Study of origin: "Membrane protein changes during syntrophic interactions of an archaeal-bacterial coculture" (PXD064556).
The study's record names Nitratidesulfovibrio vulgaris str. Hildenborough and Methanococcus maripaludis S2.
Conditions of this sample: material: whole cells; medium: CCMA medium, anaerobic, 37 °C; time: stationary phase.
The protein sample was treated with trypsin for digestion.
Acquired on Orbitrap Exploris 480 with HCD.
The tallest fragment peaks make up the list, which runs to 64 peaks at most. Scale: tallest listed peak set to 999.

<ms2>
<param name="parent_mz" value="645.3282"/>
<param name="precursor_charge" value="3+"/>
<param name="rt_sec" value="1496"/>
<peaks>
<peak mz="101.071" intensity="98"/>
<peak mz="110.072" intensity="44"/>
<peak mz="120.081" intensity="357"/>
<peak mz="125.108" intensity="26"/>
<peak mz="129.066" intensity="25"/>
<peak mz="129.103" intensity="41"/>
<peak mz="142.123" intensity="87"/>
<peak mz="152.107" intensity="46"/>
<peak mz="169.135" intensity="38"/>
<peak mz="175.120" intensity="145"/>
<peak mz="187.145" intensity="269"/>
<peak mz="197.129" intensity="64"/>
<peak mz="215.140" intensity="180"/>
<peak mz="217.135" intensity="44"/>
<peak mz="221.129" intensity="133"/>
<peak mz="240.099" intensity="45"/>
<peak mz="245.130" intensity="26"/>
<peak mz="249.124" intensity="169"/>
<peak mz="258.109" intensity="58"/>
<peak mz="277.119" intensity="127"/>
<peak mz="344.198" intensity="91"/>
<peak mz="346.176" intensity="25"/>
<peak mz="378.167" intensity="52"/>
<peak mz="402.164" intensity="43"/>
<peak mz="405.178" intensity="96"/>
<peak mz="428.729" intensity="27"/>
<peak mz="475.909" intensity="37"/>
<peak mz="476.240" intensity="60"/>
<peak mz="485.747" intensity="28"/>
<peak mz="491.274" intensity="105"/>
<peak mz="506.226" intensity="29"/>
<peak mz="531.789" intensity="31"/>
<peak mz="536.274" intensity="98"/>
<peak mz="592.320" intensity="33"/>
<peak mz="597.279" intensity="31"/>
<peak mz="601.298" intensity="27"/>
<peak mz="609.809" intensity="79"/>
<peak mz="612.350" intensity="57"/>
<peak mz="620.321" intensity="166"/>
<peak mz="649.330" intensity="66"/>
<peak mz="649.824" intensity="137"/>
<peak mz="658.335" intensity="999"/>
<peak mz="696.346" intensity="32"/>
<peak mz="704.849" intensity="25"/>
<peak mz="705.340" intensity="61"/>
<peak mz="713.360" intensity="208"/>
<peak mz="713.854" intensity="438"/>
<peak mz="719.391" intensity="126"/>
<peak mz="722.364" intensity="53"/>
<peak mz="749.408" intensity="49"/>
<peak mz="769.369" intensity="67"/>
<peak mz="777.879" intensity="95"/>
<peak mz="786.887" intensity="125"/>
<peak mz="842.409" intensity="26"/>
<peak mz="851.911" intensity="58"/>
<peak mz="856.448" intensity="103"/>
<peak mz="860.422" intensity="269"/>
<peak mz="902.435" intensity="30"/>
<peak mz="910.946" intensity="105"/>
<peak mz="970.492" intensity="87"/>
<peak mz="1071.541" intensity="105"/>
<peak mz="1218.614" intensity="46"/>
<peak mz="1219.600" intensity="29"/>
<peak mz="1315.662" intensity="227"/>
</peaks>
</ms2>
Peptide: LTFEQPFTNHVEGMKR (confident)
Formula: C86H132N24O25S | Precursor mass error: +5.8 ppm | Share of listed intensity explained: 88% | Protein's organism: Nitratidesulfovibrio vulgaris | Precursor neutral mass: 1932.963 Da
Assigned peaks: immonium Q = 101.071, immonium H = 110.072, immonium F = 120.081, y1 = 175.120, a2 = 187.145, b2-H2O = 197.129, b2 = 215.140, PF-CO internal = 217.135, TF-CO internal = 221.129, EQ-H2O internal = 240.099, PF internal = 245.130, TF internal = 249.124, EQ internal = 258.109, FE internal = 277.119, b3-H2O = 344.198, PFT internal = 346.176, TFE internal = 378.167, FEQ internal = 405.178, y7++ = 428.729, y8++ = 485.747, y4 = 491.274, TFEQ internal = 506.226, y9++ = 536.274, PFTNH internal = 597.279, b5-H2O = 601.298, y10++ = 609.809, y5 = 620.321, y11-H2O++ = 649.330, y11-NH3++ = 649.824, y11++ = 658.335, PFTNHV internal = 696.346, y12-H2O++ = 713.360, y12-NH3++ = 713.854, y6 = 719.391, y12++ = 722.364, y13-H2O++ = 777.879, y13++ = 786.887, y14-NH3++ = 851.911, y7 = 856.448, y14++ = 860.422, y15-NH3++ = 902.435, y15++ = 910.946, y8 = 970.492, y9 = 1071.541, y10 = 1218.614, y11 = 1315.662